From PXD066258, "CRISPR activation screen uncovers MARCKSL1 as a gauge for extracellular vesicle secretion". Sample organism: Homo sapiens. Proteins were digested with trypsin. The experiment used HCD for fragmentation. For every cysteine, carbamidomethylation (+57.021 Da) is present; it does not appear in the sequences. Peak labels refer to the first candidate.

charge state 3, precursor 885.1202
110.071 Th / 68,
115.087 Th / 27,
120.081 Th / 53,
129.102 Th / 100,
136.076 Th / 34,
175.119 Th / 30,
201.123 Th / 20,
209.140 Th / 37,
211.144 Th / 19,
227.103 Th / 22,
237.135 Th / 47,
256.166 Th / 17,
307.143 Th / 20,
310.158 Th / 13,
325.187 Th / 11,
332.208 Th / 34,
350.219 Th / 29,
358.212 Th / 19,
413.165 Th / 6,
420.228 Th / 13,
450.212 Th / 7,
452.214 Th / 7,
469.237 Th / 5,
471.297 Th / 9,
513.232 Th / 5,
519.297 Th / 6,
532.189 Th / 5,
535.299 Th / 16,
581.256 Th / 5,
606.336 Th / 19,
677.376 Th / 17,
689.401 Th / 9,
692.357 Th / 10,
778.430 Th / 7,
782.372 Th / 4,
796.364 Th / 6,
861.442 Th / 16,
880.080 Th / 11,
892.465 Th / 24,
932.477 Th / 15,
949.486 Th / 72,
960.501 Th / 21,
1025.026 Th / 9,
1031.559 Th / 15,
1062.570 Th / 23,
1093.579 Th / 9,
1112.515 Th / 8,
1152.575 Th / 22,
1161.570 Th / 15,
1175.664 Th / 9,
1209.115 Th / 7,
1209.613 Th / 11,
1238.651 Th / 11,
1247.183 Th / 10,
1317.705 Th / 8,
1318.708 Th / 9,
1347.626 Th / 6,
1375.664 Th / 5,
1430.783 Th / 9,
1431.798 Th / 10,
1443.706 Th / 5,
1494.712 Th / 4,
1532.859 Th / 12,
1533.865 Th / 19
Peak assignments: y1-H2O = 129.102, imm(H) = 110.071, imm(F) = 120.081, b2 = 237.135, a2 = 209.140, b3-H2O = 332.208, b3 = 350.219, y21++ = 1152.575, y2 = 307.143, y8 = 861.442, y10 = 1031.559, y3 = 420.228, y22++ iso1 = 1209.613, b6 = 692.357, y6 = 689.401, y22++ = 1209.115, y4 = 519.297, b12 = 1347.626, b13 = 1494.712
Leading candidate: HVIPMNPNTDDLFKAVGDGIVLCK (0.98)
Modifications: only the fixed ones
Error: -0.6 ppm
Cleavages seen: 11 of 23
Organism: Homo sapiens
Order not fixed by the main ion series: H1-V2, P4-N6, P7-L12, A15-V16, G17-D18, G19-I20, C23-K24